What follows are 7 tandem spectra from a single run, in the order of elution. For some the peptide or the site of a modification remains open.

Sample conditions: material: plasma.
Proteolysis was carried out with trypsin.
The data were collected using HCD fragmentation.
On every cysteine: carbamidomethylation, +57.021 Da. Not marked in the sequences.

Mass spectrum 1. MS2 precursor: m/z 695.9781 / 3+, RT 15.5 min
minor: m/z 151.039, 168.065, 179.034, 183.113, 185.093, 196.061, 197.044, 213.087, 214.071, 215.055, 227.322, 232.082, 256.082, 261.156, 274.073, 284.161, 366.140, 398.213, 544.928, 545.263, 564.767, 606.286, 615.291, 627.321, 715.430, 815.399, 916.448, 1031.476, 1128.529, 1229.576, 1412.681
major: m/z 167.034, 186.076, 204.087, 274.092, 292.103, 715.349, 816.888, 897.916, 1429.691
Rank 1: VTTPDTSTTQHNK + O-linked sugar of composition HexNAc1Hex1NeuAc1 (+656.228 Da) (site open)
Chance of being right: 90%
Alternatives: -
Peak labels: {"ox NeuAc-H2O": 274.09, "Y0^2": 715.35, "Y1^2": 816.89, "ox HexNAc": 204.09, "Y0": 1429.69, "ox HexNAc-H2O": 186.08, "ox NeuAc": 292.10, "y10^2": 564.77, "y10": 1128.53, "ox HexNAc-2H2O": 168.07, "ox HexHexNAc": 366.14, "Y1^3+i": 545.26, "b3-H2O": 284.16, "b2-H2O": 183.11, "y3": 398.21, "y8": 916.45, "y7": 815.40, "Y1^3": 544.93, "y2": 261.16, "y11-H2O^2": 606.29, "y5": 627.32, "y11": 1229.58, "y9": 1031.48, "int PD-CO": 185.09, "int PD": 213.09}

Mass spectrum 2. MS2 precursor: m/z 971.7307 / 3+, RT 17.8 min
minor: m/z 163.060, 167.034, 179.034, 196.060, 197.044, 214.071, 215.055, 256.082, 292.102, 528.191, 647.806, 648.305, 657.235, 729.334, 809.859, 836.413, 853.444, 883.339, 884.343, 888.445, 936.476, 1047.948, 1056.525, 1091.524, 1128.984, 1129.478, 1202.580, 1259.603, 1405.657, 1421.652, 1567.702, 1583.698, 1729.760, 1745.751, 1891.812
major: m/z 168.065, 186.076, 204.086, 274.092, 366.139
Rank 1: no reliable match

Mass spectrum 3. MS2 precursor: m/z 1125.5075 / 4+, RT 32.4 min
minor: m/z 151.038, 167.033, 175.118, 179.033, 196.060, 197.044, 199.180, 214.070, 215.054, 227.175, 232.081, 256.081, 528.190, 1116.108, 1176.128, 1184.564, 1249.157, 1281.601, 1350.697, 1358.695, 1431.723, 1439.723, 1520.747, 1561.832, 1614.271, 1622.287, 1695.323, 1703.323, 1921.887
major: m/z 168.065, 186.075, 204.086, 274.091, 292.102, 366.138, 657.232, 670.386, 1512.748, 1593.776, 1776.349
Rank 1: no peptide assigned

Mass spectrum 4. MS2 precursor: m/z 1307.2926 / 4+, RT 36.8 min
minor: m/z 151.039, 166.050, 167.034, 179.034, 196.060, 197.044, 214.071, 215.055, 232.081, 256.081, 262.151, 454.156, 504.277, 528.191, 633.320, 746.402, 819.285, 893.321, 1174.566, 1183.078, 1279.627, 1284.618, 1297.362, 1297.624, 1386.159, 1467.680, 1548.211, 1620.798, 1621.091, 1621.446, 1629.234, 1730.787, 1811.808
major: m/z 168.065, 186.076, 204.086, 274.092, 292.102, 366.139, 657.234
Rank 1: AALAAFNAQNN[Glycan:HexNAc5Hex6NeuAc3]GSNFQLEEISR
Chance of being right: 90%
Alternatives: -
Mods: an N-glycan of composition HexNAc5Hex6NeuAc3 on N11
Error: -0.9 ppm
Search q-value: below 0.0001
Order not shown by the fragments: A1-N11, G12-Q16, E19-I20, S21-R22
Peak labels: {"ox HexNAc": 204.09, "ox HexHexNAc": 366.14, "ox NeuAc-H2O": 274.09, "ox HexNAc-2H2O": 168.07, "ox HexHexNAcNeuAc": 657.23, "ox HexNAc-H2O": 186.08, "ox NeuAc": 292.10, "Y1^2": 1284.62, "ox Hex2HexNAc": 528.19, "Y4^2": 1548.21, "y2": 262.15, "y4": 504.28, "y5": 633.32, "Y0^2": 1183.08, "y11": 1279.63, "y6": 746.40, "Y2^2": 1386.16, "Y5^2": 1629.23}

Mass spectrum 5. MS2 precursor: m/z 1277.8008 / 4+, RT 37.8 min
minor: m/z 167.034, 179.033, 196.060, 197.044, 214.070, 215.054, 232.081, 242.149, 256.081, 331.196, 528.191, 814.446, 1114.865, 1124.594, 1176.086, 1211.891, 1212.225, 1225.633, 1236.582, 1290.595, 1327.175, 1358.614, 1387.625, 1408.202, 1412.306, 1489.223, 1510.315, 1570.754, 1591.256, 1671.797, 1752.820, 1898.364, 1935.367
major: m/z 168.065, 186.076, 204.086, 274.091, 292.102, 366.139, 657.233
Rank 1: no peptide assigned

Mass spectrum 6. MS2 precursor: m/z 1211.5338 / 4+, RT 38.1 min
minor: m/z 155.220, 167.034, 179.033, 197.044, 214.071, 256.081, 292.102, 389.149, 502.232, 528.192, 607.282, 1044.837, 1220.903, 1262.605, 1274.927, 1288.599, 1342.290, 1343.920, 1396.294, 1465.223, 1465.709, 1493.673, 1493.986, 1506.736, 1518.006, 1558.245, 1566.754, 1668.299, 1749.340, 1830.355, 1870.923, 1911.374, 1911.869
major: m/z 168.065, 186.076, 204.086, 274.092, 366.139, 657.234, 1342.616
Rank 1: no confident match

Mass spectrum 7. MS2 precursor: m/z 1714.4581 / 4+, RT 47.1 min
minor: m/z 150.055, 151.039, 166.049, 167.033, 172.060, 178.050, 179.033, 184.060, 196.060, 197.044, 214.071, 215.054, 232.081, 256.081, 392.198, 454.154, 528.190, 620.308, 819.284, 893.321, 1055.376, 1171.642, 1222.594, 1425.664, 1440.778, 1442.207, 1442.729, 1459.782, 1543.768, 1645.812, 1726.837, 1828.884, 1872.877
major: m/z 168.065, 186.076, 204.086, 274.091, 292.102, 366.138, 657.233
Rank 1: unknown